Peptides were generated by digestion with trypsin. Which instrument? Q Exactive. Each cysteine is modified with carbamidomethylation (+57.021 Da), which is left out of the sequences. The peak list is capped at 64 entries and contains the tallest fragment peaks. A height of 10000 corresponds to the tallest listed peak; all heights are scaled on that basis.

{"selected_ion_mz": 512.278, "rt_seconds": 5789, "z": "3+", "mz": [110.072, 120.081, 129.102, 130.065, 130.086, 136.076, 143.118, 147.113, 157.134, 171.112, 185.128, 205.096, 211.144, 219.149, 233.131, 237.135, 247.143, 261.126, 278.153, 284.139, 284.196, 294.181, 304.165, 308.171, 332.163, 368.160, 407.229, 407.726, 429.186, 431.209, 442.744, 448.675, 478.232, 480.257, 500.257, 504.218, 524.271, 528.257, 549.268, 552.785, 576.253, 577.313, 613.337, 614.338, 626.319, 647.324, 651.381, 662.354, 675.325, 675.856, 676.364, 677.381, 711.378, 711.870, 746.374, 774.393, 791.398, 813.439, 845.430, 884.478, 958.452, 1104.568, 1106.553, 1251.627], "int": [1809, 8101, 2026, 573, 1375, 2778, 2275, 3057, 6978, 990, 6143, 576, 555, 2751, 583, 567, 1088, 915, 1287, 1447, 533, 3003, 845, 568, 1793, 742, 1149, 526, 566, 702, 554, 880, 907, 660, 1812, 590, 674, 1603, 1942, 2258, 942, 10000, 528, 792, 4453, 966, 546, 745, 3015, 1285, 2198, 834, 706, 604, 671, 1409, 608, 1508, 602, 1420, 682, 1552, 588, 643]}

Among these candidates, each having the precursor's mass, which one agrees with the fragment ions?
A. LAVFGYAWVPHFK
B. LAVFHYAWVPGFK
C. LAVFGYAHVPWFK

Answer: C
The b and y ions that match come to 15 for A, 10 for B and 17 for C.

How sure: 99%
Matched peaks: {"imm. H": 110.072, "imm. F": 120.081, "y1-H2O+": 129.102, "y1-NH3+": 130.086, "imm. Y": 136.076, "internal AV-CO": 143.118, "y1+": 147.113, "a2+": 157.134, "internal AV": 171.112, "b2+": 185.128, "internal FG": 205.096, "internal VF-CO": 219.149, "internal HV": 237.135, "internal VF": 247.143, "internal PW": 284.139, "b3+": 284.196, "y2+": 294.181, "internal VFG": 304.165, "internal AHV": 308.171, "internal FGY": 368.160, "y6++": 407.229, "internal GYAH": 429.186, "internal PWF": 431.209, "y7++": 442.744, "y3+": 480.257, "y8++": 524.271, "y9++": 552.785, "y4+": 577.313, "y10++": 626.319, "y11++": 675.856, "y12++": 711.378, "y6+": 813.439, "y7+": 884.478, "y9+": 1104.568, "y10+": 1251.627}